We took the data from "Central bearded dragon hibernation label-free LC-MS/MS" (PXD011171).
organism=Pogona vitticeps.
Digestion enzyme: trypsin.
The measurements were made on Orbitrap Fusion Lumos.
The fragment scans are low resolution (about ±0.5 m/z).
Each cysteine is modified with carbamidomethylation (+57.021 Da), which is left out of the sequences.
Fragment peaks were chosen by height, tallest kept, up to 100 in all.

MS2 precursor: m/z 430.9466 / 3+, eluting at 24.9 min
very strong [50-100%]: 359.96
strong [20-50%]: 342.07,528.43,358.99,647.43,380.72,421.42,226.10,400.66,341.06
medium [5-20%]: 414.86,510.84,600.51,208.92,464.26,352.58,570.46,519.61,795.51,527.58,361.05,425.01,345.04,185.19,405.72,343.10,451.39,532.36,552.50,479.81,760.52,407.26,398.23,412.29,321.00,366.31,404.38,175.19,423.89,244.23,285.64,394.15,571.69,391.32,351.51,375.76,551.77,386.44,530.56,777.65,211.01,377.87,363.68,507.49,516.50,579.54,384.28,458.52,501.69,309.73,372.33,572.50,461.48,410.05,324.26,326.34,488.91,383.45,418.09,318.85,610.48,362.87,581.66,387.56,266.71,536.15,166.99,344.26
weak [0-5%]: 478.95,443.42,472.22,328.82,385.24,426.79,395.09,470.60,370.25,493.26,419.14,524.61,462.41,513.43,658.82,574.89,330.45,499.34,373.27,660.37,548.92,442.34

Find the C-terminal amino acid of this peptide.
That is lysine (K).

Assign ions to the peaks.
y2 +PK = 244.23; y3 +T = 345.04; y5 +PK = 570.46; y7 +PK = 795.51; y7++ = 398.23; y9++ +PK = 510.84; precursor-H2O+++ = 425.01

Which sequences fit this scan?
AAKPKPKPKTPK
Estimated confidence: secure, 99%
Next best: none